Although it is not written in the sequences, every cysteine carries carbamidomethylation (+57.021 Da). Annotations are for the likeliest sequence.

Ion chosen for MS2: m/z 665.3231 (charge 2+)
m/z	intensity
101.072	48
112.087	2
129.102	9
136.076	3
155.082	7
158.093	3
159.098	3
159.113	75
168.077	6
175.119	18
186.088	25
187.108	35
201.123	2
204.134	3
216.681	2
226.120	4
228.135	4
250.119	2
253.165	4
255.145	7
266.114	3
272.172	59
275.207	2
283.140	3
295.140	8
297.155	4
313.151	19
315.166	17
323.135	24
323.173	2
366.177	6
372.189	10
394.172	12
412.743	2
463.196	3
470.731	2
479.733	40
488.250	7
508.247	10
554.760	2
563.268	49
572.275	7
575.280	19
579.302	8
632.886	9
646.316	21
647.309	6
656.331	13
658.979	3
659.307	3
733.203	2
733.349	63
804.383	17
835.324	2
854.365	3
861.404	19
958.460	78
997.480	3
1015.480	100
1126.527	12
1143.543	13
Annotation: 101.072 Imm-Q | 112.087 Imm-R-NH3 | 155.082 int(GP) | 158.093 y1-NH3 | 159.113 a2 | 175.119 y1 | 186.088 int(QG) | 187.108 b2 | 226.120 int(PGA) | 228.135 int(VQ) | 255.145 y2-NH3 | 272.172 y2 | 283.140 int(QGP) | 297.155 b3-H2O | 313.151 int(PGAS) | 315.166 b3 | 372.189 b4 | 470.731 y10-H2O^2 | 479.733 y10^2 | 488.250 y4 | 508.247 y11^2 | 563.268 y12-H2O^2 | 572.275 y12^2 | 575.280 y5 | 646.316 y6 | 733.349 y7 | 804.383 y8 | 861.404 y9 | 958.460 y10 | 997.480 y11-H2O | 1015.480 y11 | 1143.543 y12
Putative peptide: SVQGPGASASSEPR
ID confidence: high
Mods: none; Elemental formula: C53H88N18O22; Theoretical neutral mass: 1328.6321 Da; Precursor mass error: -0.3 ppm; Explained intensity: 83%; Backbone bonds with an ion: 11 of 13; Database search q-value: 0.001; Organism: Frankia alni; Termini: one end was not made by the enzyme; Stretches of unproven order: S1-V2, S11-E12

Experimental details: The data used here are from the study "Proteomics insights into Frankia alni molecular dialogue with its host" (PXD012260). In terms of species, the sample is from Frankia alni ACN14a. Sample conditions: strain: ACN14a. Digestion: trypsin. For these measurements the instrument was Q Exactive.